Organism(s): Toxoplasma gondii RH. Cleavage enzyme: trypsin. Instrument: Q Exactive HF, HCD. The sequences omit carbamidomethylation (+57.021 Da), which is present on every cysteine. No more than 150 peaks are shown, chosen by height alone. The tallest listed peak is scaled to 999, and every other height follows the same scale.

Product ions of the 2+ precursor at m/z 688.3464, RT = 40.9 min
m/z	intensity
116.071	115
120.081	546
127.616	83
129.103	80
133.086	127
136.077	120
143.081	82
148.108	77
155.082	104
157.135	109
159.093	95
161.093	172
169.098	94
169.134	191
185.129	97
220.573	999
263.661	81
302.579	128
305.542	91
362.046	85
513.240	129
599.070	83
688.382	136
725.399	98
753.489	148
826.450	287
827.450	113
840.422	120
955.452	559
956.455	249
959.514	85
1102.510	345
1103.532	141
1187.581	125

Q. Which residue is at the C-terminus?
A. A, that is, alanine.

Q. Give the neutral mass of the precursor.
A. 1374.678 Da, the result of (m/z minus 1.00728) times 2.

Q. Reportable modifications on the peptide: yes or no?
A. No, none to report.

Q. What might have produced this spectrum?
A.
  SRPGDVLDDFLAA: 0.99

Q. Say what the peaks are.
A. 955.452 is b9 | 120.081 is F immonium | 1102.510 is b10 | 956.455 is b9 iso1 | 161.093 is y2 | 513.240 is b5 | 840.422 is b8 | 725.399 is b7 | 143.081 is y2-H2O

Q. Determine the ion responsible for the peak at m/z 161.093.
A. The m/z 161.093 peak is y2, meaning the last 2 residues (AA), charge 1+.

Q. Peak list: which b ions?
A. b5, b7, b8, b9 and b10.

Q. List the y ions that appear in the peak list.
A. y2.